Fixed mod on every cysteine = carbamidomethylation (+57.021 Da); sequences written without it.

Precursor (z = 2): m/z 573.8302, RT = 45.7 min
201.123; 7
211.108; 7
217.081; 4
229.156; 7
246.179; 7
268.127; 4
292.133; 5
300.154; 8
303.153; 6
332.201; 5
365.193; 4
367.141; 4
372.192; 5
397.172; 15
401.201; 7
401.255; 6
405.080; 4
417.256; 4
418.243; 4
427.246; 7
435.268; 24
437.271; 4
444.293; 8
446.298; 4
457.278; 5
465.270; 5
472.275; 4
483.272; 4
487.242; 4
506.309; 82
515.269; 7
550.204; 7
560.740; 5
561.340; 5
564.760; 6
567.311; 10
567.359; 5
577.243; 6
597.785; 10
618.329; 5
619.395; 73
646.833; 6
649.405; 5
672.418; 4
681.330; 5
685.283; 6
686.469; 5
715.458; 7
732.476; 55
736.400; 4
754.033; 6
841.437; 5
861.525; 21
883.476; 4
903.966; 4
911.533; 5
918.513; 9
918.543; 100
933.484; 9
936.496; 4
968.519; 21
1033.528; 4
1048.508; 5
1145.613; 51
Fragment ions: 201.123 a2 | 211.108 b2-H2O | 268.127 b3-H2O | 300.154 internal-GEL | 397.172 b4-H2O | 418.243 y3-NH3 | 435.268 y3 | 506.309 y4 | 619.395 y5 | 715.458 y6-NH3 | 732.476 y6 | 841.437 b8-H2O | 861.525 y7 | 918.543 y8
Assignment: EVGELLAFLR
Estimated probability: 99%
Modifications: none
Chemical formula: C53H87N13O15
Calculated monoisotopic mass: 1145.6445 Da
Intensity explained: 55%
Bonds covered: 6 of 9
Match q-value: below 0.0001
Species: Caulobacter vibrioides
Measured neutral mass: 1145.646 Da
Residues whose order the peaks leave open: E1-V2, F8-R10

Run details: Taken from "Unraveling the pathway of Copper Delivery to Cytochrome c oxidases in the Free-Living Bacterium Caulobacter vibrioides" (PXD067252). The biological material was derived from Caulobacter vibrioides NA1000. Conditions of this sample: strain: NA1000; material: whole cells. The digest was prepared with trypsin. Mass spectrometer: timsTOF Pro.